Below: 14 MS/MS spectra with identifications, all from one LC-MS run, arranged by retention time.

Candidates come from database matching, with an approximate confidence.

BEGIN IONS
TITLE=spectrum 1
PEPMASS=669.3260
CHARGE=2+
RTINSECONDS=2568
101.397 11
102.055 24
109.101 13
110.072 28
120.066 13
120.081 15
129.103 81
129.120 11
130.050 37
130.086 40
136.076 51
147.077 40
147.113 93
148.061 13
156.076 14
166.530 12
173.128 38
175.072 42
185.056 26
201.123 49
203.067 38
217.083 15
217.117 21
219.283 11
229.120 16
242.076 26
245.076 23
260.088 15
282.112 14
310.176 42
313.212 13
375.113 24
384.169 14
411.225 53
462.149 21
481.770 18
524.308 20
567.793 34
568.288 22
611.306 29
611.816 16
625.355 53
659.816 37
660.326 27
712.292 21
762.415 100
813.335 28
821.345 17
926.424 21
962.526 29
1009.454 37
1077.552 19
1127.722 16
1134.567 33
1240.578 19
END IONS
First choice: DSGDSIHTITYK isolated at M+1
Estimated confidence: very high
Modified residues: none; Molecular formula: C57H89N15O22; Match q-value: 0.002
Fragment ions: 110.072 = Imm-H; 129.103 = y1-18; 130.086 = y1-17; 136.076 = Imm-Y; 147.113 = y1; 173.128 = internal SI-28; 175.072 = a2; 185.056 = b2-18; 201.123 = internal SI; 203.067 = b2; 242.076 = b3-18; 260.088 = b3; 310.176 = y2; 375.113 = b4; 411.225 = y3; 462.149 = b5; 481.770 = y8^2+; 524.308 = y4; 567.793 = y10^2+; 611.306 = y11^2+; 625.355 = y5; 659.816 = prec-18^2+; 712.292 = b7; 762.415 = y6; 813.335 = b8; 926.424 = b9; 962.526 = y8; 1009.454 = b10-18; 1077.552 = y9; 1134.567 = y10

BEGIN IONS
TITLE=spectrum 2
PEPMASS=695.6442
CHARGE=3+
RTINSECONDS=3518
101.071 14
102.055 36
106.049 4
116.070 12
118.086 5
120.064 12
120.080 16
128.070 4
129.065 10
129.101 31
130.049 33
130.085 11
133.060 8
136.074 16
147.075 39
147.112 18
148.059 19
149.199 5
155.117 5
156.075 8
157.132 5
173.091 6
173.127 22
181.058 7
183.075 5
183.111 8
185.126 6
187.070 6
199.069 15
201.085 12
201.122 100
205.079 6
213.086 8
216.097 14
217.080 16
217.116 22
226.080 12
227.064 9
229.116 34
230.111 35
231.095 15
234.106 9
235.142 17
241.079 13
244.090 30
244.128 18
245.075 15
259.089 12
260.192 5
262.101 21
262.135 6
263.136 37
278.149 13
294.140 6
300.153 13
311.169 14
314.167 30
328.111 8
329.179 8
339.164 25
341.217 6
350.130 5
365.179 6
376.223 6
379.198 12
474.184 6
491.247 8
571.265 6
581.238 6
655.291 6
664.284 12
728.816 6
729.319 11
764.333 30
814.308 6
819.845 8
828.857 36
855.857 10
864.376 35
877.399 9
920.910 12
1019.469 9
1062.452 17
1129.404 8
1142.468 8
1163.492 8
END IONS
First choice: ENLAEAEADRDEQYATMK isolated at M+1
Estimated confidence: very high
Modified residues: none; Molecular formula: C85H134N24O35S; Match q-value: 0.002
Fragment ions: 101.071 = Imm-Q; 102.055 = a1; 129.101 = y1-18; 130.085 = y1-17; 136.074 = Imm-Y; 147.112 = y1; 216.097 = a2; 226.080 = b2-18; 227.064 = b2-17; 244.090 = b2; 278.149 = y2; 314.167 = internal LAE; 329.179 = a3; 339.164 = b3-18; 379.198 = y3; 571.265 = y9^2+; 655.291 = y11-18^2+; 728.816 = y12^2+; 729.319 = y12^2+ isotope; 764.333 = y13^2+; 819.845 = y14-18^2+; 828.857 = y14^2+; 855.857 = y15-17^2+; 864.376 = y15^2+; 920.910 = y16^2+

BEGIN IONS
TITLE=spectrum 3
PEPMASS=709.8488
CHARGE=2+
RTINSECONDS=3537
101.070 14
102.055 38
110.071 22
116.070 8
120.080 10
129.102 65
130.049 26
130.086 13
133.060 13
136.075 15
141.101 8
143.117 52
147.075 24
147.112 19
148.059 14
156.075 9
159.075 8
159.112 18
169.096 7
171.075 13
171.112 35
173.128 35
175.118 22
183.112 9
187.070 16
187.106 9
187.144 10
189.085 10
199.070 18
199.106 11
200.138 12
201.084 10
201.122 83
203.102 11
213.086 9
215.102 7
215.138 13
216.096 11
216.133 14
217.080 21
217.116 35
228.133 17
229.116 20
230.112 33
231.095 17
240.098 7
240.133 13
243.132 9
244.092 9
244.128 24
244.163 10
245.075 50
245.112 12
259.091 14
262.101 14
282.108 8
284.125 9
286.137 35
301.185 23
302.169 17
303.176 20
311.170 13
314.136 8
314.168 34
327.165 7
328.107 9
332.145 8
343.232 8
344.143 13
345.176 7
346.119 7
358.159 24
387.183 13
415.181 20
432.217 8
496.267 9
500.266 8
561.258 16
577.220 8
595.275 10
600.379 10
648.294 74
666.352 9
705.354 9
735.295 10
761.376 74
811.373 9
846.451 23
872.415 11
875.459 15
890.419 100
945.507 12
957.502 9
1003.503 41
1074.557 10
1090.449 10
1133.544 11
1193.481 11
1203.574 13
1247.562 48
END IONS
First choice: AVDELELSEEQR isolated at M+1
Estimated confidence: very high
Modified residues: none; Molecular formula: C58H96N16O25; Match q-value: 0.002
Fragment ions: 101.070 = Imm-Q; 102.055 = Imm-E; 143.117 = a2; 171.112 = b2; 175.118 = y1; 286.137 = b3; 303.176 = y2; 344.143 = internal VDE; 358.159 = internal DEL; 387.183 = a4; 415.181 = b4; 432.217 = y3; 561.258 = y4; 648.294 = y5; 761.376 = y6; 872.415 = y7-18; 890.419 = y7; 1003.503 = y8; 1247.562 = y10

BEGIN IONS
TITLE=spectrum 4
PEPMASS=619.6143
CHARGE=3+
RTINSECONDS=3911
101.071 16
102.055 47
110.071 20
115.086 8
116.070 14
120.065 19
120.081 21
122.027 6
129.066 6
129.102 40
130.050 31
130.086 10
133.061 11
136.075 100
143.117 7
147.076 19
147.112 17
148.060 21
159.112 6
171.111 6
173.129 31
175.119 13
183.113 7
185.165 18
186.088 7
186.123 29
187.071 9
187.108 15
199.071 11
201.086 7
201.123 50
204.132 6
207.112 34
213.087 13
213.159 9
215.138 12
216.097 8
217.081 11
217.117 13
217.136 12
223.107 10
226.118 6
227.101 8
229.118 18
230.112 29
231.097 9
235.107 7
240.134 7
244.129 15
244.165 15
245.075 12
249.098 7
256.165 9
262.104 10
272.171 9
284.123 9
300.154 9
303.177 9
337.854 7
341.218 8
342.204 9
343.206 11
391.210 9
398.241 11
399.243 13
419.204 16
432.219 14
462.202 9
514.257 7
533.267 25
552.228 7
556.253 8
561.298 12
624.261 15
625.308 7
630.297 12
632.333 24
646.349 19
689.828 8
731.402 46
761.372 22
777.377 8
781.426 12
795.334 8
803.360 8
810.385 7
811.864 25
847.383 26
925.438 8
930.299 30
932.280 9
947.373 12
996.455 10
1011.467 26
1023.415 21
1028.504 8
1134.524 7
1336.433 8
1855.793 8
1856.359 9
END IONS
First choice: YAEDEEGNPVVTNIER + a sodium ion in place of a proton (+21.982 Da) (site open)
Estimated confidence: high
Fragment ions: 102.055 = Imm-E; 136.075 = Imm-Y; 175.119 = y1; 207.112 = a2; 235.107 = b2; 514.257 = y4-17; 625.308 = y11^2+; 632.333 = y5; 689.828 = y12^2+; 731.402 = y6; 811.864 = y14^2+; 847.383 = y15^2+; 930.299 = b8

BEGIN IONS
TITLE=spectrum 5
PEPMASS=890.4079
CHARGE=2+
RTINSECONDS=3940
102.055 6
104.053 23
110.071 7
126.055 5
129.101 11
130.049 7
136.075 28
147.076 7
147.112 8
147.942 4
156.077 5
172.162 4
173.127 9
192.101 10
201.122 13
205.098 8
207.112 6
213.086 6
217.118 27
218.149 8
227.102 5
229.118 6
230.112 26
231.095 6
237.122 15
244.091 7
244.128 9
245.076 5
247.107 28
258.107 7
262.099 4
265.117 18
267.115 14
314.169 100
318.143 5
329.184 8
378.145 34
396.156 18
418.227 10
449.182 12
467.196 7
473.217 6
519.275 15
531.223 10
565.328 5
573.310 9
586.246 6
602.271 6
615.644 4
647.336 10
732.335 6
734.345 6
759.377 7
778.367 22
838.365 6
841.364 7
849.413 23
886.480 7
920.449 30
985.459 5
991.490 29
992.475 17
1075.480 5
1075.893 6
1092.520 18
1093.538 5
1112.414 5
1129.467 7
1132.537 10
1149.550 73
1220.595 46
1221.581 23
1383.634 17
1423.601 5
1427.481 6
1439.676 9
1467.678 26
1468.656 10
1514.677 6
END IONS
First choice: YTMYAGTAAAMQTAEAK isolated at M+1
Estimated confidence: very high
Modified residues: none; Molecular formula: C76H119N19O26S2; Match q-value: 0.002
Fragment ions: 102.055 = Imm-E; 104.053 = Imm-M; 129.101 = y1-18; 136.075 = Imm-Y; 147.112 = y1; 201.122 = y2-17; 218.149 = y2; 230.112 = internal QT; 237.122 = a2; 244.128 = internal TAA; 247.107 = b2-18; 265.117 = b2; 329.184 = y3-18; 378.145 = b3-18; 396.156 = b3; 418.227 = y4; 467.196 = internal TMYA; 519.275 = y5; 647.336 = y6; 778.367 = y7; 841.364 = b8-18; 849.413 = y8; 920.449 = y9; 991.490 = y10; 1092.520 = y11; 1132.537 = y12-17; 1149.550 = y12; 1220.595 = y13; 1383.634 = y14; 1514.677 = y15

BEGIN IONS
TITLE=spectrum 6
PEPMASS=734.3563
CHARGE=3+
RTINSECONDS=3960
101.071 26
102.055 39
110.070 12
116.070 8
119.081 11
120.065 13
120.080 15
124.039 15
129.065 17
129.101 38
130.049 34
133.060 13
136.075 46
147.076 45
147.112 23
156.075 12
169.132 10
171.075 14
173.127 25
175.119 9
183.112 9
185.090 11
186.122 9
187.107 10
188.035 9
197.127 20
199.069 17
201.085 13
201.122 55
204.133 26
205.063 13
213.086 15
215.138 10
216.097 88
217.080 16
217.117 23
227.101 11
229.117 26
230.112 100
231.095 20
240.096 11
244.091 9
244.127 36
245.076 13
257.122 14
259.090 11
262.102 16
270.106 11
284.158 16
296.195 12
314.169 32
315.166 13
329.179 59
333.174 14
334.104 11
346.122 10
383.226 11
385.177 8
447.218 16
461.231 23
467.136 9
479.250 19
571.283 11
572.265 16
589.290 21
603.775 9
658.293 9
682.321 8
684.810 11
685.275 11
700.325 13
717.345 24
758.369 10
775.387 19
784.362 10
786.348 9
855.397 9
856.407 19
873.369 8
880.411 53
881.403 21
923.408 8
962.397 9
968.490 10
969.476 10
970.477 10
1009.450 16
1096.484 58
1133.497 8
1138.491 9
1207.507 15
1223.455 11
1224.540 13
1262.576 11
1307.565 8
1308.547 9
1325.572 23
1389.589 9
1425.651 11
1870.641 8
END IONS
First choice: TNLYSPVVTQSEYQQQEGK isolated at M+2
Estimated confidence: very high
Modified residues: none; Molecular formula: C95H147N25O35; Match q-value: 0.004
Fragment ions: 101.071 = Imm-Q; 102.055 = Imm-E; 129.101 = y1-18; 136.075 = Imm-Y; 147.112 = y1; 186.122 = y2-18; 187.107 = y2-17; 199.069 = b2-17; 204.133 = y2; 216.097 = b2; 284.158 = internal SPV; 296.195 = internal PVV; 315.166 = y3-18; 329.179 = b3; 333.174 = y3; 383.226 = internal SPVV; 385.177 = internal QQQ; 447.218 = internal YSPV; 461.231 = y4; 571.283 = y5-18; 572.265 = y5-17; 589.290 = y5; 700.325 = y6-17; 717.345 = y6; 758.369 = b7-17; 775.387 = b7; 880.411 = y7; 1009.450 = y8; 1096.484 = y9; 1207.507 = y10-17; 1224.540 = y10; 1307.565 = y11-18; 1308.547 = y11-17

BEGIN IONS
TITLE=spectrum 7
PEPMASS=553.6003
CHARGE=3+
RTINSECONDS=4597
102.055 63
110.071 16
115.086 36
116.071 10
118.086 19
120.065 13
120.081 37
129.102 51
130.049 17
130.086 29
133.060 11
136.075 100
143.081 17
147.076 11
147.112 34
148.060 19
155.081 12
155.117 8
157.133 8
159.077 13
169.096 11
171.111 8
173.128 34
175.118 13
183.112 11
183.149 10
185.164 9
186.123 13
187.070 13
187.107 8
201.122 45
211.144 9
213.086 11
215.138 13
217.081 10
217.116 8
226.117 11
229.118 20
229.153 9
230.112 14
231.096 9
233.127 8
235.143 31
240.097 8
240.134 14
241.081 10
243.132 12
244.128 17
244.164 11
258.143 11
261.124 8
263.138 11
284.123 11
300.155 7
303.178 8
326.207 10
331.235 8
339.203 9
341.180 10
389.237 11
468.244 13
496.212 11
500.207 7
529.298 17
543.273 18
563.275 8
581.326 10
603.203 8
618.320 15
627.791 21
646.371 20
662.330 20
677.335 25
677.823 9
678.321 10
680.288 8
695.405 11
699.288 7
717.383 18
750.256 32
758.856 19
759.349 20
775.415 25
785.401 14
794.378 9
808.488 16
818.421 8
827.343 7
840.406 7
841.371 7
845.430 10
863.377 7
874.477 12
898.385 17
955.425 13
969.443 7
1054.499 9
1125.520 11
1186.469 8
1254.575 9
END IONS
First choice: AAYVEAVDGVSEDALK plus a sodium ion in place of a proton (+21.982 Da), site not determined
Estimated confidence: high
Fragment ions: 102.055 = Imm-E; 115.086 = a2; 129.102 = y1-18; 130.086 = y1-17; 136.075 = Imm-Y; 143.081 = b2; 147.112 = y1; 226.117 = internal GVS-18; 244.128 = internal GVS; 300.155 = internal VEA; 331.235 = y3; 563.275 = y11^2+; 627.791 = y12^2+; 662.330 = y6; 677.335 = y13^2+; 758.856 = y14^2+; 794.378 = y15^2+; 818.421 = y8; 841.371 = b8; 898.385 = b9; 955.425 = y9; 1054.499 = y10; 1125.520 = y11; 1254.575 = y12

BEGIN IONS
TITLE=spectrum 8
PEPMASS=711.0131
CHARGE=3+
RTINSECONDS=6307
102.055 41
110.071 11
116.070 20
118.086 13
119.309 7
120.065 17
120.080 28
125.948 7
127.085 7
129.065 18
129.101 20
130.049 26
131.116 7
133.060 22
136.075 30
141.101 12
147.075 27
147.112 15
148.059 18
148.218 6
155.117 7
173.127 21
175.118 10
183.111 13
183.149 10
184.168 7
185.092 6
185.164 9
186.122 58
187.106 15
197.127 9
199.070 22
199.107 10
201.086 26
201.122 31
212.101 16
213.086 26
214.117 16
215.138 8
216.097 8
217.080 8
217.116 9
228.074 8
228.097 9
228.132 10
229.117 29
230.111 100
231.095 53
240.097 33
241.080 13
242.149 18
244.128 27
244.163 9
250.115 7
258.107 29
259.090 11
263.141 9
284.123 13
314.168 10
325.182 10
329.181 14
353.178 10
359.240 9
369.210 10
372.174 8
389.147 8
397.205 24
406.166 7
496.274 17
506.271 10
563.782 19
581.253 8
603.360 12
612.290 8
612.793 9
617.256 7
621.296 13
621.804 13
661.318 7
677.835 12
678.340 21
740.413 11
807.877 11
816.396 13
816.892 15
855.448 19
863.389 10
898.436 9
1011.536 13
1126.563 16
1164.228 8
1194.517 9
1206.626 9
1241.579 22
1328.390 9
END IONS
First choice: EQLQNYLDN[Deamidated]GVDHMLALR isolated at M+1
Estimated confidence: high
Modified residues: deamidation on N9; Molecular formula: C91H144N26O31S
Fragment ions: 102.055 = a1; 110.071 = Imm-H; 136.075 = Imm-Y; 175.118 = y1; 230.111 = a2; 240.097 = b2-18; 241.080 = b2-17; 258.107 = b2; 353.178 = b3-18; 359.240 = y3; 506.271 = y9^2+; 563.782 = y10^2+; 603.360 = y5; 612.290 = y11-18^2+; 612.793 = y11-17^2+; 621.296 = y11^2+; 677.835 = y12^2+; 678.340 = y12^2+ isotope; 740.413 = y6; 807.877 = y14-17^2+; 816.396 = y14^2+; 816.892 = y14^2+ isotope; 855.448 = y7; 1011.536 = y9; 1126.563 = y10; 1241.579 = y11

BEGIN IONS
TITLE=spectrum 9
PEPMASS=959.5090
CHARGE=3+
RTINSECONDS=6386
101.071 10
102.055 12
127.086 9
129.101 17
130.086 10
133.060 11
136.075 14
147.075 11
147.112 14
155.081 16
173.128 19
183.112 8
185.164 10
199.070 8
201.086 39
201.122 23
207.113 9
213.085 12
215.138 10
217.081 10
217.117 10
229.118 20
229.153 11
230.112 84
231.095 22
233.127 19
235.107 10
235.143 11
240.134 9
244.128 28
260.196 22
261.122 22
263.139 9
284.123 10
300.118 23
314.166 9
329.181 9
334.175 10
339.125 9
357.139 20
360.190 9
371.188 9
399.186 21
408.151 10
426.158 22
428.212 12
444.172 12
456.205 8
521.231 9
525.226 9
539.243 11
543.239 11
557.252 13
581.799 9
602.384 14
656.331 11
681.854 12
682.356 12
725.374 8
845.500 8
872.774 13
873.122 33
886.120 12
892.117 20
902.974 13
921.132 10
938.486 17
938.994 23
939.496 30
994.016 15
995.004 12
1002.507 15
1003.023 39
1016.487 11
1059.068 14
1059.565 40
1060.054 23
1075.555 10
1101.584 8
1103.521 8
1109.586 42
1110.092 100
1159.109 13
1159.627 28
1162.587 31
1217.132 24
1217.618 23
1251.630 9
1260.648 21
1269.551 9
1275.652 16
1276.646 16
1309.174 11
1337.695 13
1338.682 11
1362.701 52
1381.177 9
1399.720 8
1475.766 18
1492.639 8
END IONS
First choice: ISGPSDVTLQASELISLSDDKDTQIIK isolated at M+3
Estimated confidence: high
Other candidates: ISGPSDVTLQ[Deamidated]ASELISLSDDKDTQIIK isolated at M+2 [very low]
The extra dalton could be deamidation or an isotope peak.
Modified residues: none; Molecular formula: C123H209N31O47
Fragment ions (best match): 101.071 = Imm-Q; 102.055 = Imm-E; 129.101 = y1-18; 130.086 = y1-17; 147.112 = y1; 173.128 = a2; 183.112 = b2-18; 201.122 = b2; 240.134 = b3-18; 260.196 = y2; 300.118 = internal PSD; 357.139 = internal GPSD; 399.186 = internal PSDV; 539.243 = b6-18; 557.252 = b6; 581.799 = y10^2+; 602.384 = y5; 681.854 = y12^2+; 682.356 = y12^2+ isotope; 845.500 = y7; 902.974 = y16^2+; 938.486 = y17^2+; 938.994 = y17^2+ isotope; 939.496 = y17^2+ 2nd isotope; 994.016 = y18-17^2+; 1059.068 = y19^2+; 1059.565 = y19^2+ isotope; 1075.555 = y9; 1109.586 = y20^2+; 1110.092 = y20^2+ isotope; 1159.109 = y21^2+; 1162.587 = y10; 1251.630 = y23-17^2+; 1362.701 = y12

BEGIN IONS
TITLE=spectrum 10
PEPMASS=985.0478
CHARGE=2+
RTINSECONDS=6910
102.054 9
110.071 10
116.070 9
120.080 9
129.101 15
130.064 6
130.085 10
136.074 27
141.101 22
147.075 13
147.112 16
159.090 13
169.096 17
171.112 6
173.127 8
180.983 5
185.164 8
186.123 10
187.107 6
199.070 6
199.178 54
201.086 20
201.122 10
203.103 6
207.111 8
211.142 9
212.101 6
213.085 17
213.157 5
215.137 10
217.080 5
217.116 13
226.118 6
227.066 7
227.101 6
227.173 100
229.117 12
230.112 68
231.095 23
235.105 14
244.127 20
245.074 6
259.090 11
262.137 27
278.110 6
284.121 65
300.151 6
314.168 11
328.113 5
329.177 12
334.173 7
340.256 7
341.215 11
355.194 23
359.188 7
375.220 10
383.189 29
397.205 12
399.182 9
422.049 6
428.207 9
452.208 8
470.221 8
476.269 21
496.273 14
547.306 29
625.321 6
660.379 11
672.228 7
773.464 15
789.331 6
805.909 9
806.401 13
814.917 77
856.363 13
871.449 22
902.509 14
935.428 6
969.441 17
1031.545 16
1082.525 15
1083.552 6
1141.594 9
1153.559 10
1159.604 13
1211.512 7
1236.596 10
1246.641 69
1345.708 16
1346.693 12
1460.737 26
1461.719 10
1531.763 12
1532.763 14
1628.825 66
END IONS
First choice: ILLPADVSQEELLATIDK isolated at M+1
Estimated confidence: very high
Modified residues: none; Molecular formula: C88H150N20O30; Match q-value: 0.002
Fragment ions: 102.054 = Imm-E; 129.101 = y1-18; 130.085 = y1-17; 141.101 = internal PA-28; 147.112 = y1; 169.096 = internal PA; 187.107 = internal VS; 199.178 = a2; 201.122 = internal ID-28; 211.142 = internal LP; 215.137 = internal TI; 227.173 = b2; 229.117 = internal ID; 231.095 = internal EE-28; 244.127 = y2-18; 259.090 = internal EE; 262.137 = y2; 284.121 = internal PAD; 340.256 = b3; 375.220 = y3; 383.189 = internal PADV; 397.205 = internal LPAD; 470.221 = internal PADVS; 476.269 = y4; 547.306 = y5; 660.379 = y6; 773.464 = y7; 805.909 = y15-18^2+; 806.401 = y15-17^2+; 814.917 = y15^2+; 871.449 = y16^2+; 902.509 = y8; 1031.545 = y9; 1141.594 = y10-18; 1159.604 = y10; 1246.641 = y11; 1345.708 = y12; 1460.737 = y13; 1531.763 = y14; 1532.763 = y14 isotope; 1628.825 = y15

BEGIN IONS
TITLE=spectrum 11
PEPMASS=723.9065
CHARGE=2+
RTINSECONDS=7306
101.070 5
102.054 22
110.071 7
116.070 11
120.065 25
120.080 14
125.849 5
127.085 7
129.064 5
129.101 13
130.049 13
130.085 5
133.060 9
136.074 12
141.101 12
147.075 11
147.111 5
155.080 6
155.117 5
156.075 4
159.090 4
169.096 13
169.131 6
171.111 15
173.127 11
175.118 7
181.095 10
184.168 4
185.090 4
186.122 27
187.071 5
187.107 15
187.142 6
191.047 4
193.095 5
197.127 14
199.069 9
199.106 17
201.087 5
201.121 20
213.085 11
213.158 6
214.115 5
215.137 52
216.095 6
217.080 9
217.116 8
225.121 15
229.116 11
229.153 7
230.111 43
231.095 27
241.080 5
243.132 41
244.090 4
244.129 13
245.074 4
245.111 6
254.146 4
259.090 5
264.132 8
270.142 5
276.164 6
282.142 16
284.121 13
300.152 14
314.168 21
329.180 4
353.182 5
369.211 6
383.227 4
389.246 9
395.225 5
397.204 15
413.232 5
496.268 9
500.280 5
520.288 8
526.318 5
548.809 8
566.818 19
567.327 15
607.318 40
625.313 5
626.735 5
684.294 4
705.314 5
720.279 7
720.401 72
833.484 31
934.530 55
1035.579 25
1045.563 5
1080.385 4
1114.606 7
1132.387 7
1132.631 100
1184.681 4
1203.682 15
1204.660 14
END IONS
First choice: ELAPTTILSMLTR isolated at M+1
Estimated confidence: very high
Modified residues: none; Molecular formula: C63H112N16O20S; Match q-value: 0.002
Fragment ions: 102.054 = a1; 141.101 = internal AP-28; 169.096 = internal AP; 171.111 = internal PT-28; 173.127 = internal LS-28; 175.118 = y1; 181.095 = internal PT-18; 199.106 = internal PT; 201.121 = internal LS; 215.137 = a2; 225.121 = b2-18; 243.132 = b2; 270.142 = internal APT; 276.164 = y2; 282.142 = internal PTT-18; 300.152 = internal PTT; 314.168 = b3; 383.227 = internal LAPT; 389.246 = y3; 520.288 = y4; 526.318 = internal PTTIL; 566.818 = y10^2+; 607.318 = y5; 720.401 = y6; 833.484 = y7; 934.530 = y8; 1035.579 = y9; 1132.631 = y10

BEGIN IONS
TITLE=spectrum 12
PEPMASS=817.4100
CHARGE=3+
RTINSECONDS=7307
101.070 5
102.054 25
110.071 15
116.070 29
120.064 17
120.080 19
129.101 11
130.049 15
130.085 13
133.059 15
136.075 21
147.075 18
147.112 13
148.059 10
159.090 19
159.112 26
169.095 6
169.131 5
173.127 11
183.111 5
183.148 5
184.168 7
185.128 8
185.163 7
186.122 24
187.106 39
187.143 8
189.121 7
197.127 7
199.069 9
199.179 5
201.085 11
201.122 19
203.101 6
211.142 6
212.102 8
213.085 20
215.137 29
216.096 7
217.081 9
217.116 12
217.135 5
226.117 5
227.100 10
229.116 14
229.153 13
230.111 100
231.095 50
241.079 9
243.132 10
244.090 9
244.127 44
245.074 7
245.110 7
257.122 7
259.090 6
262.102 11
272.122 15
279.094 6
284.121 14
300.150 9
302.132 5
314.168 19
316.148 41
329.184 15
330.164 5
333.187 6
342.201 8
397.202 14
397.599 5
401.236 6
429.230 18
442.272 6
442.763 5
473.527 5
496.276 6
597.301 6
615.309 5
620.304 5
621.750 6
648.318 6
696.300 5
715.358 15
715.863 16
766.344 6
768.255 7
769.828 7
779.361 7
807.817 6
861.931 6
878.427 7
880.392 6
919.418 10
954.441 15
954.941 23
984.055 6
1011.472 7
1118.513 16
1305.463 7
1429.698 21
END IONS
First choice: SVEILADYEPTLHYVAEWWK isolated at M+1
Estimated confidence: high
Modified residues: none; Molecular formula: C117H165N25O33; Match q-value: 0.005
Fragment ions: 102.054 = Imm-E; 110.071 = Imm-H; 129.101 = y1-18; 130.085 = y1-17; 136.075 = Imm-Y; 147.112 = y1; 159.090 = Imm-W; 159.112 = a2; 169.095 = b2-18; 187.106 = b2; 316.148 = b3; 333.187 = y2; 401.236 = a4; 429.230 = b4; 715.358 = y11^2+; 715.863 = y11^2+ isotope; 954.441 = y15^2+; 954.941 = y15^2+ isotope; 1429.698 = y11

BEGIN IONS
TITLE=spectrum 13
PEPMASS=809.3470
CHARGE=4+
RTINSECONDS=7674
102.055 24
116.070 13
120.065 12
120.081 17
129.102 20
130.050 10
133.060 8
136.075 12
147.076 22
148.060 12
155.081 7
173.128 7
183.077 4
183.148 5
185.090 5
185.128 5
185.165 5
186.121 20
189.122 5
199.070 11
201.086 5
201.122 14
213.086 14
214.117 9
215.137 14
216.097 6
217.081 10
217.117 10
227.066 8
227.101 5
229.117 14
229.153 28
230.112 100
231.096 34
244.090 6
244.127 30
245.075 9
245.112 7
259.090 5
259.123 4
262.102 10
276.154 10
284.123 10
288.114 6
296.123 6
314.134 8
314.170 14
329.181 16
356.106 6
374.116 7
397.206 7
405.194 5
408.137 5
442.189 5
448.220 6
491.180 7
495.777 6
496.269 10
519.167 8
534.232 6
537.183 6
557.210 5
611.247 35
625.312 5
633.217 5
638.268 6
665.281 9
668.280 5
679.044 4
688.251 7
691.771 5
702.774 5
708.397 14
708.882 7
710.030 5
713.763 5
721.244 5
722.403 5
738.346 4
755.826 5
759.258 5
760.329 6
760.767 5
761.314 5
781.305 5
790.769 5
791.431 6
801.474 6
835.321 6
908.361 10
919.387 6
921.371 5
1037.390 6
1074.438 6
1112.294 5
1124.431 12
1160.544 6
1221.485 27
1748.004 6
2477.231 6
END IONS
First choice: EDEYMAAAESFHEFIAGLPSEQDMEEKE isolated at M+2
Estimated confidence: high
Modified residues: none; Molecular formula: C139H202N32O53S2; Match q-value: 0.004
Fragment ions: 102.055 = a1; 120.081 = Imm-F; 130.050 = y1-18; 136.075 = Imm-Y; 148.060 = y1; 214.117 = internal AAA; 217.081 = a2; 227.066 = b2-18; 245.075 = b2; 259.123 = y2-17; 276.154 = y2; 296.123 = internal PSE-18; 314.134 = internal PSE; 356.106 = b3-18; 374.116 = b3; 405.194 = y3; 408.137 = internal DEY; 442.189 = internal PSEQ; 519.167 = b4-18; 534.232 = y4; 537.183 = b4; 611.247 = y10^2+; 665.281 = y5; 688.251 = internal PSEQDM; 721.244 = b6-18; 908.361 = y7; 921.371 = b16^2+; 1037.390 = y8; 1124.431 = y9; 1221.485 = y10

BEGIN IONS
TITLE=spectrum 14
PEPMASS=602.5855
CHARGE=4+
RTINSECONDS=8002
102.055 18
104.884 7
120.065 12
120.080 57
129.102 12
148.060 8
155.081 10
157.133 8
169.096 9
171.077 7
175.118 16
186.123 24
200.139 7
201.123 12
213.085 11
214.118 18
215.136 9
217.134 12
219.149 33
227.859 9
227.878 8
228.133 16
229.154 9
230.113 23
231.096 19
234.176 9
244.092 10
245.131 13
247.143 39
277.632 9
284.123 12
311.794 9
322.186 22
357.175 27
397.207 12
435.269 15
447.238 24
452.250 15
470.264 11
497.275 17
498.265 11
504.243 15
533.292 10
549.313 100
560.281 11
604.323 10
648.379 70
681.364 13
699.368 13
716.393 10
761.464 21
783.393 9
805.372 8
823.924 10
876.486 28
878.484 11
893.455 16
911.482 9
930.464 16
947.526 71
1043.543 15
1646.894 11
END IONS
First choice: VFLNEIFKPGNTVADIVNIFR isolated at M+1
Estimated confidence: high
Other candidates: VFLNEIFKPGN[Deamidated]TVADIVNIFR [very low]
The extra dalton could be deamidation or an isotope peak.
Modified residues: none; Molecular formula: C113H176N28O30; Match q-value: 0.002
Fragment ions (best match): 102.055 = Imm-E; 120.080 = Imm-F; 155.081 = internal PG; 175.118 = y1; 186.123 = internal VN-28; 200.139 = internal LN-28; 201.123 = internal TV; 214.118 = internal VN; 219.149 = a2; 228.133 = internal LN; 244.092 = internal NE; 247.143 = b2; 322.186 = y2; 357.175 = internal LNE; 435.269 = y3; 504.243 = internal FLNE; 549.313 = y4; 648.379 = y5; 699.368 = b6-17; 716.393 = b6; 761.464 = y6; 876.486 = y7; 947.526 = y8

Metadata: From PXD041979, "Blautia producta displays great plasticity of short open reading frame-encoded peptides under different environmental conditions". The sample was obtained from Blautia producta ATCC 27340 = DSM 2950. These conditions combined YCFA or BHI medium, different pH values and supplements (yeast extract, short-chain fatty acids or LPS). Full proteomes and low-molecular-weight fractions (after acidic or basic depletion of large proteins) were analysed by bottom-up proteomics, and two conditions were also analysed by top-down proteomics. Cells were lysed by freeze-thaw in guanidine buffer. Large proteins were depleted by ACN precipitation with NaCl/TFA (acidic) or TEAB (basic). Samples were trypsin-digested for bottom-up C18 nanoLC-MS/MS (Q Exactive Plus, DDA HCD) or run intact by top-down C4 LC-FAIMS-MS/MS (Orbitrap Fusion Lumos). Sample conditions: strain: DSM 2950; genome: CP039126; material: cells; time: exponential phase; medium: YCFA; extract: low-molecular-weight fraction, basic depletion (ACN/TEAB). Proteolysis was carried out with trypsin. Spectra were acquired by HCD fragmentation.